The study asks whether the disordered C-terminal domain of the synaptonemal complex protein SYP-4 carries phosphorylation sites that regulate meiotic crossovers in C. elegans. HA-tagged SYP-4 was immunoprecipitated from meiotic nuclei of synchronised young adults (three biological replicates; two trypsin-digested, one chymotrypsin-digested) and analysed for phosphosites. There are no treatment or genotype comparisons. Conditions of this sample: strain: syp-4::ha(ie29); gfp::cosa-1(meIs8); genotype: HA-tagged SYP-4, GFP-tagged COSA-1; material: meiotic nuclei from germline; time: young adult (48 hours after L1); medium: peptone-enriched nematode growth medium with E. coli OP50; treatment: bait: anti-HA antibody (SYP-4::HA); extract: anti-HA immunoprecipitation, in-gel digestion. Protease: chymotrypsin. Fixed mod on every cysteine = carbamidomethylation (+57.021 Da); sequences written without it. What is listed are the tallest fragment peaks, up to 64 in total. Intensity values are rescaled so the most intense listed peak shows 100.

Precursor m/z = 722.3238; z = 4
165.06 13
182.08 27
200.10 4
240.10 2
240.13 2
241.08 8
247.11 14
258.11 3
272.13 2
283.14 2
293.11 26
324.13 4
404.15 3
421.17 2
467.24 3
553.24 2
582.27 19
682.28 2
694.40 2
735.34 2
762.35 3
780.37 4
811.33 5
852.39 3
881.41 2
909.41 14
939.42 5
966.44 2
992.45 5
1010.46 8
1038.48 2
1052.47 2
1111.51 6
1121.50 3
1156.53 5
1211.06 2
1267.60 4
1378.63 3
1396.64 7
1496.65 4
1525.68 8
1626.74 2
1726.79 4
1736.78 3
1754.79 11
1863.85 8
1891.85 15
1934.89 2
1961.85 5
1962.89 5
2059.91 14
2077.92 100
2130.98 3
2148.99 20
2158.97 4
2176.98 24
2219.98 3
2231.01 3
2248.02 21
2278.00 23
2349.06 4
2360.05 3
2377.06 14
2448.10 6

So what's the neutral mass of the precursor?
Mass (neutral) 2885.266 Da, computed as (m/z − 1.00728) × 4.

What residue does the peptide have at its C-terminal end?
Tyrosine, Y.

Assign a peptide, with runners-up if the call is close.
FYRDPTETEKEETGAHADVAEAQEY - very strong

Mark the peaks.
b18 (2077.92) | y1 (182.08) | y2-H2O (293.11) | b19 (2176.98) | b20 (2248.02) | a19 (2148.99) | b4 (582.27) | b16 (1891.85) | b7 (909.41) | b21 (2377.06) | b18-H2O (2059.91) | b15 (1754.79) | a16 (1863.85) | b12 (1525.68) | b8 (1010.46) | b11 (1396.64) | b22 (2448.10) | b8-H2O (992.45) | b17 (1962.89) | a15 (1726.79) | b10 (1267.60) | internal HAD (324.13) | b6 (780.37) | internal AQ (200.10) | a21 (2349.06) | b19-H2O (2158.97) | b11-H2O (1378.63) | b15-H2O (1736.78) | internal QE (258.11) | b3 (467.24) | b21-NH3 (2360.05) | b20-NH3 (2231.01) | b9-H2O (1121.50) | b6-H2O (762.35) | internal AEA (272.13) | internal QE-H2O (240.10) | a17 (1934.89) | y3-H2O (421.17) | a2 (283.14) | b13 (1626.74) | a7 (881.41)

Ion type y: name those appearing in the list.
y1.

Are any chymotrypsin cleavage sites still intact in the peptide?
2, C-terminal to F1 and Y2.

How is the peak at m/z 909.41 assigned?
m/z 909.41 is identified as b7, representing the first 7 residues (FYRDPTE), charge 1+.